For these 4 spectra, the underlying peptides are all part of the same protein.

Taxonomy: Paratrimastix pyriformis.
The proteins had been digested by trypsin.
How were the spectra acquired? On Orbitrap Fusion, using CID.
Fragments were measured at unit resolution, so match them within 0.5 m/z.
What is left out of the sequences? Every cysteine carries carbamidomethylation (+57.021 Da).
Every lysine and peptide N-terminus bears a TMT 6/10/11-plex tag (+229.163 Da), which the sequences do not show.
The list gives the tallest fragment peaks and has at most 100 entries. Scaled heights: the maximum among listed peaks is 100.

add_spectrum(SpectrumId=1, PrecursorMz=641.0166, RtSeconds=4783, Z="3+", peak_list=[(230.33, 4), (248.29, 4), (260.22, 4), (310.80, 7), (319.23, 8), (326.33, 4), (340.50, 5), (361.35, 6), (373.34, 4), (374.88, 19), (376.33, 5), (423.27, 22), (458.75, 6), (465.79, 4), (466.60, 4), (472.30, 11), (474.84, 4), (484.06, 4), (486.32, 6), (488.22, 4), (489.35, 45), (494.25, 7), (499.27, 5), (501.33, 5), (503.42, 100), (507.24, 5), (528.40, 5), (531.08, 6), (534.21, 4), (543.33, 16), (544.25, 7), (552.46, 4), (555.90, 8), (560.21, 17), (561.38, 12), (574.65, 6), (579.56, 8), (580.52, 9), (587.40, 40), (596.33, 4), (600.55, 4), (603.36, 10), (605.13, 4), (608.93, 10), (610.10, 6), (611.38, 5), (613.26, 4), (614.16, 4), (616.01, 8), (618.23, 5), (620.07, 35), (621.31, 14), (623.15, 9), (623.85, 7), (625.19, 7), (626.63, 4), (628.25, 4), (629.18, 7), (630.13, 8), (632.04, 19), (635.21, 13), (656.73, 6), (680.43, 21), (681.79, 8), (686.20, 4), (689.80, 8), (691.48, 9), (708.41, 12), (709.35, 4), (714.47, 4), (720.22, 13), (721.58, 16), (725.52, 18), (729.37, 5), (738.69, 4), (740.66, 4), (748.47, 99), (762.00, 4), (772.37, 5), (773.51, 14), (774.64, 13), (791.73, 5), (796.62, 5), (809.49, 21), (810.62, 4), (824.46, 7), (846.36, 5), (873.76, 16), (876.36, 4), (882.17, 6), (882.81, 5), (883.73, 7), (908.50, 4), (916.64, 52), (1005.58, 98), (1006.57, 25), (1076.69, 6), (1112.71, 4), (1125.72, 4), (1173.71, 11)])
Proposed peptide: MQMQPAPVEHAVVVR (firm)
Fragment assignments: 361.35 is b1; 373.34 is y3; 374.88 is b4^2; 423.27 is b5^2; 472.30 is y4; 489.35 is b2; 503.42 is y9^2; 543.33 is y5; 544.25 is y5 13C; 587.40 is y11^2; 603.36 is b3-17; 620.07 is b3; 635.21 is parent-18^3; 680.43 is y6; 725.52 is b11^2; 748.47 is b4; 809.49 is y7; 810.62 is y7 13C; 908.50 is y8; 916.64 is b6; 1005.58 is y9; 1006.57 is y9 13C; 1076.69 is y10; 1112.71 is b8; 1173.71 is y11

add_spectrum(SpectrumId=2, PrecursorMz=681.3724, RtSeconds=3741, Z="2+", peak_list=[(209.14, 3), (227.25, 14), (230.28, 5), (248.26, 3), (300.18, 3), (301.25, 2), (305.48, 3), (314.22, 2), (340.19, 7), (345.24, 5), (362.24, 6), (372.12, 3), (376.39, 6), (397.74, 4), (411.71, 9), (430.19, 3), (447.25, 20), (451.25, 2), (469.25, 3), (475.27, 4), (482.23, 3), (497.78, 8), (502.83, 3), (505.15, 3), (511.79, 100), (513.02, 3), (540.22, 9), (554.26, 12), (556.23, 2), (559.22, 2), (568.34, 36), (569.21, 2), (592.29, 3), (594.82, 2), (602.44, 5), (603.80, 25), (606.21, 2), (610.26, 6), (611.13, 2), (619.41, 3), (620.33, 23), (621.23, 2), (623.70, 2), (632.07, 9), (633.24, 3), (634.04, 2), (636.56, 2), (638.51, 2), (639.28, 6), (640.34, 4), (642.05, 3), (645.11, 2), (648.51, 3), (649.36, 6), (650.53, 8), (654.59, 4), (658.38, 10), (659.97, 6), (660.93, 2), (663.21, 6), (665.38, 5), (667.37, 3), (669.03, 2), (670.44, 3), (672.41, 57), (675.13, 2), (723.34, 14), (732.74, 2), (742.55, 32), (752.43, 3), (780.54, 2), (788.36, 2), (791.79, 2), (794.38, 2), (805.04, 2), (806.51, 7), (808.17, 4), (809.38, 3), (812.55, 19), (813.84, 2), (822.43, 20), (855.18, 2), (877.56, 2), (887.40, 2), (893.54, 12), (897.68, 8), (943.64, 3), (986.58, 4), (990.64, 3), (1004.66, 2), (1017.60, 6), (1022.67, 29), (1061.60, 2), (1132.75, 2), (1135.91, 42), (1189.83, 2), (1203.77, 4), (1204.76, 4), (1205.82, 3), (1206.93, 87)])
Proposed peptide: DHQIVAEIAH (firm)
Fragment assignments: 209.14 is y2-18; 227.25 is y2; 340.19 is y3; 345.24 is b1; 411.71 is b5^2; 447.25 is b6^2; 451.25 is y4-18; 469.25 is y4; 482.23 is b2; 511.79 is b7^2; 540.22 is y5; 568.34 is b8^2; 592.29 is b3-18; 603.80 is b9^2; 610.26 is b3; 611.13 is b3 13C; 672.41 is parent-18^2; 723.34 is b4; 752.43 is y7; 822.43 is b5; 893.54 is b6; 1004.66 is b7-18; 1017.60 is y9; 1022.67 is b7; 1135.91 is b8; 1206.93 is b9

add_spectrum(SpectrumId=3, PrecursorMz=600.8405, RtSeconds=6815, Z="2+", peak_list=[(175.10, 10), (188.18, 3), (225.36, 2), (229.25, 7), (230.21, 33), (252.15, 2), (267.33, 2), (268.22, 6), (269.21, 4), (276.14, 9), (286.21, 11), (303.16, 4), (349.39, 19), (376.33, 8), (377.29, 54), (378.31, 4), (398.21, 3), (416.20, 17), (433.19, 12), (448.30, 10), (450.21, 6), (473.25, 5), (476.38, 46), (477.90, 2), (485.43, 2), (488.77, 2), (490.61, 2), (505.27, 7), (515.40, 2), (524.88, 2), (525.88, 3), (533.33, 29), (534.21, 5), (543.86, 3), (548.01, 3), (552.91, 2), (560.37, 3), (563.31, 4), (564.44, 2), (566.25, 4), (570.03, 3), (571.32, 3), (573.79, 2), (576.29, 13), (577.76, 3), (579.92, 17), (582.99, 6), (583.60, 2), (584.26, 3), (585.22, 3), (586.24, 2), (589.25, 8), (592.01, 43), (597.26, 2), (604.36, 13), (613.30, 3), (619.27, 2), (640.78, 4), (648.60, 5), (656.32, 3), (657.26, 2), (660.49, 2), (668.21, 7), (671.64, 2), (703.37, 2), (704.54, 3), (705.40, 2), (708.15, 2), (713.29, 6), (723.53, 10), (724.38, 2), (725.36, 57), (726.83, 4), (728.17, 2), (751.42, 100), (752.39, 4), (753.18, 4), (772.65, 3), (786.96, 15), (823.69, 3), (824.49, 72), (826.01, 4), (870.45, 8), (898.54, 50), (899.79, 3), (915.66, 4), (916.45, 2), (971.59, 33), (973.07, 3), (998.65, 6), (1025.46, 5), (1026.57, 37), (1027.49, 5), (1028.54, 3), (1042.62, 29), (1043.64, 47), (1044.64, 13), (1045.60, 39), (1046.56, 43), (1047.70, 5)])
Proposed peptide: FVGAFFQR (firm)
Fragment assignments: 175.10 is y1; 286.21 is y2-17; 303.16 is y2; 349.39 is a1; 377.29 is b1; 378.31 is b1 13C; 433.19 is y3-17; 448.30 is a2; 450.21 is y3; 476.38 is b2; 505.27 is a3; 515.40 is b3-18; 533.33 is b3; 534.21 is b3 13C; 576.29 is a4; 592.01 is parent-18^2; 597.26 is y4; 604.36 is b4; 723.53 is a5; 725.36 is y6; 751.42 is b5; 752.39 is b5 13C; 824.49 is y7; 898.54 is b6; 1026.57 is b7; 1027.49 is b7 13C

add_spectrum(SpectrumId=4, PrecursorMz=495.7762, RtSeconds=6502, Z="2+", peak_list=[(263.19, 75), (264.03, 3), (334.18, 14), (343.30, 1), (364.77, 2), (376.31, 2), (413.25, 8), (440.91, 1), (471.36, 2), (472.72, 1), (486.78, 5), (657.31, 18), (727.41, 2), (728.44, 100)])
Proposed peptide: LQGEAPF (firm)
Fragment assignments: 263.19 is y2; 334.18 is y3; 343.30 is b1; 471.36 is b2; 486.78 is parent-18^2; 657.31 is b4; 728.44 is b5

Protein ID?
Ribosome production factor 1 (PAPYR_6219, A0ABQ8UI52).

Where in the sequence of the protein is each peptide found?
MQMQPAPVEHAVVVR (510-524), DHQIVAEIAH (1111-1120), FVGAFFQR (1431-1438), LQGEAPF (1447-1453).

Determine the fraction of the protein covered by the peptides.
Covered residues: 40/1488 (3%).